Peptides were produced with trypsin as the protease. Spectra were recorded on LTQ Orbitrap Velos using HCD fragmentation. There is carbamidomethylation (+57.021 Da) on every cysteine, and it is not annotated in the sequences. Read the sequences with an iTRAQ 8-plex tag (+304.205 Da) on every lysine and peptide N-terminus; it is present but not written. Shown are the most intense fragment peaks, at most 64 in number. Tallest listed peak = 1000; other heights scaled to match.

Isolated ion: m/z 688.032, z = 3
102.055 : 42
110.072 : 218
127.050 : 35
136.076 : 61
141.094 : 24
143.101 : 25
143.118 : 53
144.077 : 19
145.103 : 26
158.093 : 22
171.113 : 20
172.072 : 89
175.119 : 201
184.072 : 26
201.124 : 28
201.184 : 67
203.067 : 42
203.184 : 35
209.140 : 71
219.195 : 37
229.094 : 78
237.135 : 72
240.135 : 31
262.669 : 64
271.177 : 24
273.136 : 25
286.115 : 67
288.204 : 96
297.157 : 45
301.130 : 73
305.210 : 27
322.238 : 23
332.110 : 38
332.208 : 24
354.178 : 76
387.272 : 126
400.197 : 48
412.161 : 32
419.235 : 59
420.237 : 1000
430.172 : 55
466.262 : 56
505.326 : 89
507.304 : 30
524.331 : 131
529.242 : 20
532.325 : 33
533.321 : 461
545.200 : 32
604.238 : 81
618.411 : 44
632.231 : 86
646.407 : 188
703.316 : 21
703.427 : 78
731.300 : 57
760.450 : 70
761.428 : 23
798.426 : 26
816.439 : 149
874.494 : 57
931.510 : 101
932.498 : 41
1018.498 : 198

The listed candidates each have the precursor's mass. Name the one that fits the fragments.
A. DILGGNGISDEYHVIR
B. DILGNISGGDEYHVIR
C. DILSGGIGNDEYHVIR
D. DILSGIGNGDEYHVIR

Option A. The number of matched b and y ions is 14 for A, 10 for B, 9 for C and 9 for D.

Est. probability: 99%
Peak labels:
m/z 175.119: y1
m/z 288.204: y2
m/z 387.272: y3
m/z 524.331: y4
m/z 262.669: y4 2+
m/z 816.439: y6
m/z 1018.498: y8
m/z 420.237: b1
m/z 533.321: b2
m/z 646.407: b3
m/z 703.427: b4
m/z 760.450: b5
m/z 874.494: b6
m/z 931.510: b7
m/z 158.093: y1-NH3
m/z 271.177: y2-NH3
m/z 507.304: y4-NH3
m/z 798.426: y6-H2O
m/z 505.326: a2
m/z 618.411: a3
m/z 143.118: int LG-CO
m/z 144.077: int GN-CO
m/z 171.113: int LG
m/z 172.072: int GN
m/z 201.124: int IS
m/z 203.067: int SD
m/z 209.140: int HV-CO
m/z 229.094: int GGN
m/z 237.135: int HV
m/z 273.136: int YH-CO
m/z 286.115: int GGNG
m/z 301.130: int YH
m/z 332.110: int SDE
m/z 400.197: int YHV
m/z 412.161: int EYH-H2O
m/z 430.172: int EYH
m/z 529.242: int EYHV
m/z 545.200: int DEYH
m/z 102.055: imm E
m/z 110.072: imm H
m/z 136.076: imm Y
m/z 305.210: cleaved tag
m/z 932.498: b7 iso1